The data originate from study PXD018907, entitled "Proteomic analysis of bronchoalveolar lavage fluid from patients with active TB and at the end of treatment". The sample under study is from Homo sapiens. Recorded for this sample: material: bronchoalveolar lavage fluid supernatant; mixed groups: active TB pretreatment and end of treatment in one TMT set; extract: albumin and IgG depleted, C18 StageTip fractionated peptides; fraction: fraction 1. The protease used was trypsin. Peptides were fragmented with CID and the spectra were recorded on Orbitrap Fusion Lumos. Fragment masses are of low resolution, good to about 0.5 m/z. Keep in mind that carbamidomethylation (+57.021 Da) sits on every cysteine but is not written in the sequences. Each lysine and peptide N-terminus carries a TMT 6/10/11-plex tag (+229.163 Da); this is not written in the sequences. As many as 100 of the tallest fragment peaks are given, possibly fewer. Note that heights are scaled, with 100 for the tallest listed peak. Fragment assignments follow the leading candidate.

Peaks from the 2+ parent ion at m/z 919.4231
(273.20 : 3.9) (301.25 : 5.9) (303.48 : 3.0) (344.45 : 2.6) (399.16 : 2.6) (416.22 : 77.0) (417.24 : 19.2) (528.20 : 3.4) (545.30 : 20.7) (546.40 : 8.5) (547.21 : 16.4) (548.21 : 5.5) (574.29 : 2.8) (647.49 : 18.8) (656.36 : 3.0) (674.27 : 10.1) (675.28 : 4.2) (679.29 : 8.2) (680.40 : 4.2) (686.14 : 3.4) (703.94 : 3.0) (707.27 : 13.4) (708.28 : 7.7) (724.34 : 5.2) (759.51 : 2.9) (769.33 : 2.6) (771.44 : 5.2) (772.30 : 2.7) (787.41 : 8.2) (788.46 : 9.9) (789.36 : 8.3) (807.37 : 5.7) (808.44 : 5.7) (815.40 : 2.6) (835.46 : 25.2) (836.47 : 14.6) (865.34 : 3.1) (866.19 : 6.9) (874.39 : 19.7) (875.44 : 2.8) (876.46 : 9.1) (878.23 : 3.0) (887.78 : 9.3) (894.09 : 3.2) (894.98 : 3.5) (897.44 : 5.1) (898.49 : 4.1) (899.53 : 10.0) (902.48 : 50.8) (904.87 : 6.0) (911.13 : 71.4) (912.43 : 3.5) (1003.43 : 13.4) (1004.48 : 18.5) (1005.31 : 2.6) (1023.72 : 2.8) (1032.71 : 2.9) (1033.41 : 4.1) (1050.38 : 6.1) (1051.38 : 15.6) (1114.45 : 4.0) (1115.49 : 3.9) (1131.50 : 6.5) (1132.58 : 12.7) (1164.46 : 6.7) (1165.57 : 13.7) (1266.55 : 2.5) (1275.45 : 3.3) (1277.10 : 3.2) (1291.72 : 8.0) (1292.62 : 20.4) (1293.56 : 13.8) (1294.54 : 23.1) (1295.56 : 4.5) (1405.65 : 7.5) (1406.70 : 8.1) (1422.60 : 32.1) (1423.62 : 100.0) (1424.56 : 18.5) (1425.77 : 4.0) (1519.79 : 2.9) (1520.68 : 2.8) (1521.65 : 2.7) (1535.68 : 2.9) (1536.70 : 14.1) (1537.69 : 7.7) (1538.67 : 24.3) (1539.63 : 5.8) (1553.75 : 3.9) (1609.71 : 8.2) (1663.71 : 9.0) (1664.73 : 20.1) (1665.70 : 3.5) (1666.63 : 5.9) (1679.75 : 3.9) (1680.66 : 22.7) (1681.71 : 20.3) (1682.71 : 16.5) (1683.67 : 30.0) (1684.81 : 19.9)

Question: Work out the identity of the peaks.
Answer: {"545.30": "y4", "674.27": "y5", "788.46": "y6", "1003.43": "y8", "1131.50": "y9", "1291.72": "y10", "1422.60": "y11", "769.33": "y12²⁺", "301.25": "b1", "547.21": "b3", "707.27": "b4", "835.46": "b5", "1050.38": "b7", "1164.46": "b8", "1293.56": "b9", "1535.68": "b11", "1663.71": "b12", "528.20": "y4-NH3", "656.36": "y5-H2O", "771.44": "y6-NH3", "1114.45": "y9-NH3", "1033.41": "b7-NH3", "1275.45": "b9-H2O", "273.20": "a1", "679.29": "a4", "807.37": "a5", "416.22": "y3 or b2", "546.40": "y4 iso1", "548.21": "b3 iso1", "675.28": "y5 iso1", "708.28": "b4 iso1", "772.30": "y6-NH3 iso1", "836.47": "b5 iso1"}

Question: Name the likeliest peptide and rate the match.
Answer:
#1 ADMCQSQNEELQR (99%)